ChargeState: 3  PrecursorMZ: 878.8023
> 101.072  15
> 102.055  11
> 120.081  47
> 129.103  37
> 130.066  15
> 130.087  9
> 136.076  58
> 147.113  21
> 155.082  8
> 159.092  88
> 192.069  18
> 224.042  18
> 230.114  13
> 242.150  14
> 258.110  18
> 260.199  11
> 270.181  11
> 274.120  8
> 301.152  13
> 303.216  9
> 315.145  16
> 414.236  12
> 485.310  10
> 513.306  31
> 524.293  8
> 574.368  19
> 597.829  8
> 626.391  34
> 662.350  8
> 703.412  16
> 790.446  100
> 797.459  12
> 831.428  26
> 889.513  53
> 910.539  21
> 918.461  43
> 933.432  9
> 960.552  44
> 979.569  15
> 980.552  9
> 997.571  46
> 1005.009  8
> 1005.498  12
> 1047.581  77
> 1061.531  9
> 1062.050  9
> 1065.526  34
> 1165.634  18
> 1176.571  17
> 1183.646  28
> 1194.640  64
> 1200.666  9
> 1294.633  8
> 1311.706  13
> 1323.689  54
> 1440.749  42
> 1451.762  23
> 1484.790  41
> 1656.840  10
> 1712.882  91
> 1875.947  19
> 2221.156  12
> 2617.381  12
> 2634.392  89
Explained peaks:
147.11 y1
303.22 y2
574.37 y5
703.41 y6
790.45 y7
889.51 y8
960.55 y9
1047.58 y10
524.29 y10²⁺
1194.64 y11
597.83 y11²⁺
1323.69 y12
662.35 y12²⁺
1451.76 y13
1005.01 y18²⁺
2221.16 y20
301.15 b3
414.24 b4
513.31 b5
626.39 b6
797.46 b8
910.54 b9
997.57 b10
1183.65 b11
1311.71 b12
1440.75 b13
129.10 y1-H2O
130.09 y1-NH3
979.57 b10-H2O
980.55 b10-NH3
1165.63 b11-H2O
1656.84 b15-H2O
1065.53 b20-H2O²⁺
485.31 a5
2634.39 p
230.11 internal QE-CO
258.11 internal QE
270.18 internal VIG
274.12 internal SW
315.15 internal WQ
101.07 Imm-Q
102.06 Imm-E
120.08 Imm-F
159.09 Imm-W
Potential peptides:
1. KGDIVIGNLSWQEFSAVSESALRK (99%)
Calculated monoisotopic mass: 2633.3813 Da; Matched intensity: 73%; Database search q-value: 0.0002; Species: Bacillus subtilis; Order not fixed by the main ion series: K1-D3, G7-N8, S20-L22

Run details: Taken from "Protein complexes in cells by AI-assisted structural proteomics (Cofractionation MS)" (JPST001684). This one is from Bacillus subtilis subsp. subtilis str. 168. The sample: strain: 168. Proteolysis: trypsin. Acquired on Q Exactive.